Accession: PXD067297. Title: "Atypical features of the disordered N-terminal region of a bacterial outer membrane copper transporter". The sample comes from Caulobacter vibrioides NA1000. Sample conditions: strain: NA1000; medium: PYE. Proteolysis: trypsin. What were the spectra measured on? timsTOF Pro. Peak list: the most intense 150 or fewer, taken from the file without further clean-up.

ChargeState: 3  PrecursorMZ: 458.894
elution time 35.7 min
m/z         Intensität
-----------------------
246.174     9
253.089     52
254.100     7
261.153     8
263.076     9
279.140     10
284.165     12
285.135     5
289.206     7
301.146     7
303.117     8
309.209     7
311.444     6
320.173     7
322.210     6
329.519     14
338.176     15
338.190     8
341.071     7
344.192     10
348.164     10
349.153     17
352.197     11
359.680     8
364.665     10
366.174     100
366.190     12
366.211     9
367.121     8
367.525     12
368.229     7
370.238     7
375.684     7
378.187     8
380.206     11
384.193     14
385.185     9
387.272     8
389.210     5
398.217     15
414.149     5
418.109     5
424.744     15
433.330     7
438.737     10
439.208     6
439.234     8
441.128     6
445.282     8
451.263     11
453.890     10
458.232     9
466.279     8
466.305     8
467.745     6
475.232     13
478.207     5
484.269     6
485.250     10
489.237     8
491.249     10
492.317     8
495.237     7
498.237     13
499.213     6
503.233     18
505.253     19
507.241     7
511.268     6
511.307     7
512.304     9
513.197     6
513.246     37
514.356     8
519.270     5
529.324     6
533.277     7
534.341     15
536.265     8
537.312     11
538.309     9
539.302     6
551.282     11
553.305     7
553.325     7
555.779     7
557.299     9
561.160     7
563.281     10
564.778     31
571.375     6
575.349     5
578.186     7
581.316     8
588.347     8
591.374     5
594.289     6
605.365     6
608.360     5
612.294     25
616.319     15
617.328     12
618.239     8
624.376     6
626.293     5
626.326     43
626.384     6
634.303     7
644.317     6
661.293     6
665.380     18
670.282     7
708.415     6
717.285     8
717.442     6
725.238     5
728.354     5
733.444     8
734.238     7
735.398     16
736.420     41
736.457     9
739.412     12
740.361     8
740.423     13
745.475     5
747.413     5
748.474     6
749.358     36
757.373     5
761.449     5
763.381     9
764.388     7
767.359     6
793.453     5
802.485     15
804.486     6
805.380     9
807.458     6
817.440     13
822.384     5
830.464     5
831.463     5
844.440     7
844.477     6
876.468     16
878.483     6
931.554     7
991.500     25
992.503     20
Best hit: DHIFLHLDHLD
How sure: 99%
Modified residues: none
Formula: C63H91N17O18
Calculated monoisotopic mass: 1373.6728 Da
From protein: Succinate dehydrogenase flavoprotein subunit (CCNA_03642, A0A0H3CCQ9)
Protein's organism: Caulobacter vibrioides
Precursor neutral mass: 1373.660 Da
Cleavage: one end was not made by the enzyme
Order taken from the database: D1-H2, L10-D11
What each peak is: 499.213 = y4 | 612.294 = y5 | 749.358 = y6 | 505.253 = y8(2+) | 253.089 = b2 | 366.174 = b3 | 513.246 = b4 | 626.326 = b5 | 763.381 = b6 | 876.468 = b7 | 438.737 = b7(2+) | 991.500 = b8 | 564.778 = b9(2+) | 594.289 = y5-18 | 348.164 = b3-18 | 495.237 = b4-18 | 555.779 = b9-18(2+) | 338.176 = a3 | 485.250 = a4 | 398.217 = int. HIF | 503.233 = int. HLDH | 439.234 = b7(2+) iso1 | 764.388 = b6 iso1 | 992.503 = b8 iso1